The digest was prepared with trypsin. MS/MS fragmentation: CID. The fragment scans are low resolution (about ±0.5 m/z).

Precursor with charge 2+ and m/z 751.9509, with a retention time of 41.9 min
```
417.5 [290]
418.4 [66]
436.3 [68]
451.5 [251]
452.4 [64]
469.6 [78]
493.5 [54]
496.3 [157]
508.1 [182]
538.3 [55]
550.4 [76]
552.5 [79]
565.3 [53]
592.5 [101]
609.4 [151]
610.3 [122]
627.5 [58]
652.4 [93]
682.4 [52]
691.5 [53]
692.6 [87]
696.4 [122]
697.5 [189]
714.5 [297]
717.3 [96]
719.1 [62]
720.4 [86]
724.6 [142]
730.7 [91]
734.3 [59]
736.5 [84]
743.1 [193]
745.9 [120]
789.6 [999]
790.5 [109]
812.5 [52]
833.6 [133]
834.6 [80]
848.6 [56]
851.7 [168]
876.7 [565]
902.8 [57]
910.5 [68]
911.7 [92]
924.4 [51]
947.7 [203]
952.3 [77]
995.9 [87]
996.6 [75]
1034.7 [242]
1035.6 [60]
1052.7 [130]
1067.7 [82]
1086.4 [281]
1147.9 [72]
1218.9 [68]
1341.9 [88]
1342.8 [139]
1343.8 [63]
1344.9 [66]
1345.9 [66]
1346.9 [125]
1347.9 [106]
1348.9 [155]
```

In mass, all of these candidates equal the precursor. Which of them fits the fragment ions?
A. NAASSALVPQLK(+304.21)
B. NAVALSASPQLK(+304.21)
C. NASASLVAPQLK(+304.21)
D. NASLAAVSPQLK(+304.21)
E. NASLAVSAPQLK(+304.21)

Result: B, NAVALSASPQLK(+304.21). The b and y ions that match come to 5 for A, 13 for B, 5 for C, 7 for D and 6 for E.

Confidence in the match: firm, 99%
Assignments: [(451.5, "y1"), (538.3, "b6-18"), (609.4, "b7-18"), (627.5, "b7"), (692.6, "y3"), (696.4, "b8-18"), (697.5, "b8-17"), (714.5, "b8"), (743.1, "precursor-18(2+)"), (789.6, "y4"), (790.5, "y4 M+1"), (876.7, "y5"), (947.7, "y6"), (1034.7, "y7"), (1052.7, "b11"), (1147.9, "y8"), (1218.9, "y9")]